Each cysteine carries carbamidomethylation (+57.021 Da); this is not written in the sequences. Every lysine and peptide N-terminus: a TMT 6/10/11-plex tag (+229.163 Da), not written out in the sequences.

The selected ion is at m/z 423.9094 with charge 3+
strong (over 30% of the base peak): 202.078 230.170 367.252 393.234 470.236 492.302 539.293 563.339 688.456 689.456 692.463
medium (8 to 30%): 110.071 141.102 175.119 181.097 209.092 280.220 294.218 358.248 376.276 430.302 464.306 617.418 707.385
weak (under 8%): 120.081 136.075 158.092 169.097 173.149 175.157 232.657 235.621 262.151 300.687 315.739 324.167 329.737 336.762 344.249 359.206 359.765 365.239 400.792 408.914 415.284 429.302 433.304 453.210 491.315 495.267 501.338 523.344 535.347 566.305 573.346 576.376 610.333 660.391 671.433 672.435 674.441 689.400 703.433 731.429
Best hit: YVAPAPT(-18.01)PSR [0.80] / YVAPAPTPS(-18.01)R [0.05]
Precursor neutral mass: 1268.706 Da
What each peak is for the leading candidate:
- 563.34: b_3
- 492.30: b_2
- 539.29: y_5
- 230.17: whole tag
- 393.23: b_1
- 175.12: y_1
- 707.39: y_7
- 464.31: a_2
- 535.35: a_3
- 365.24: a_1
- 136.08: Y immonium
- 359.21: y_3
- 610.33: y_6
- 660.39: b_4
- 262.15: y_2
- 703.43: a_5
- 158.09: y_1-NH3
- 731.43: b_5

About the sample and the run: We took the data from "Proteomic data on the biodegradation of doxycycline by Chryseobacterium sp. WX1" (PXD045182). The sample was taken from Chryseobacterium sp. P567. Cells lysed in 8 M urea/1% SDS with sonication, BCA quantified, reduced, alkylated, digested; peptides TMT-labelled, pooled, fractionated by high-pH C18 UPLC; fractions analysed on Orbitrap Exploris 480. Enzymatic digestion was performed using trypsin. Mass spectrometer Orbitrap Exploris 480, fragmentation HCD.